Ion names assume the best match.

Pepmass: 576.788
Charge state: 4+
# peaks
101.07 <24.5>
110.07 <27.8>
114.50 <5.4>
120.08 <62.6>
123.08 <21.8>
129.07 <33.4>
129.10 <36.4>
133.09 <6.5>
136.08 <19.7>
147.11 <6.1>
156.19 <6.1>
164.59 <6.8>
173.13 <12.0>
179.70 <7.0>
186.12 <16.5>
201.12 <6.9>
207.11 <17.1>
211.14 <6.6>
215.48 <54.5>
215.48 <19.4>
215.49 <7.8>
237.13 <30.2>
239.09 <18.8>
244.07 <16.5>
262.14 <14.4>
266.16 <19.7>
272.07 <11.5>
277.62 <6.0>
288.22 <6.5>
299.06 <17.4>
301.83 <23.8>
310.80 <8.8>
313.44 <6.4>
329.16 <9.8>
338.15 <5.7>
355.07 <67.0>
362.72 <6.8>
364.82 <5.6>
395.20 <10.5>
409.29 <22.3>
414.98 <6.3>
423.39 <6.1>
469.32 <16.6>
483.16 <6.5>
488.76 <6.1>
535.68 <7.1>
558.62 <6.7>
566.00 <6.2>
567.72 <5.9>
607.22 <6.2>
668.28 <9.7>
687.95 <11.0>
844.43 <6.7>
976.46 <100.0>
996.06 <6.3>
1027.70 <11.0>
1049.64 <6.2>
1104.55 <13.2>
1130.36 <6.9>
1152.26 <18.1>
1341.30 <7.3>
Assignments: [(395.20, "y3+"), (976.46, "y8+"), (1104.55, "y9+"), (844.43, "y14++"), (272.07, "b2-NH3+"), (101.07, "a1+"), (110.07, "imm. H"), (120.08, "imm. F"), (136.08, "imm. Y")]
Matches:
* QC(cam)QTVSFIVHKPNQNQGRY - 0.90
Modified residues: carbamidomethylation on C2 | Monoisotopic mass: 2303.1229 Da | Backbone bonds with an ion: 4 of 18 | Protein: Ribulose bisphosphate carboxylase small subunit (cbbS, P54206) | Protein positions: 95-113 | Species: Synechocystis sp. | Measured neutral mass: 2303.123 Da | Stretches of unproven order: Q1-V5, S6-H10, P12-Q16, G17-Y19

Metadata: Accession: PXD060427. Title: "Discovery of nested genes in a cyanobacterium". Species sampled: Synechocystis sp. PCC 6803. Sample conditions: strain: PCC 6803 wild type; material: cells; genotype: wild type carrying rhamnose-inducible FLAG-tagged protein plasmid; medium: CD medium, high-density cultivation; time: 24 h after rhamnose induction; extract: anti-FLAG co-immunoprecipitation eluate. Enzyme used for proteolysis: trypsin. Data acquired on Q Exactive HF. Fragments with a clear isotope pattern were recalculated as singly charged ions.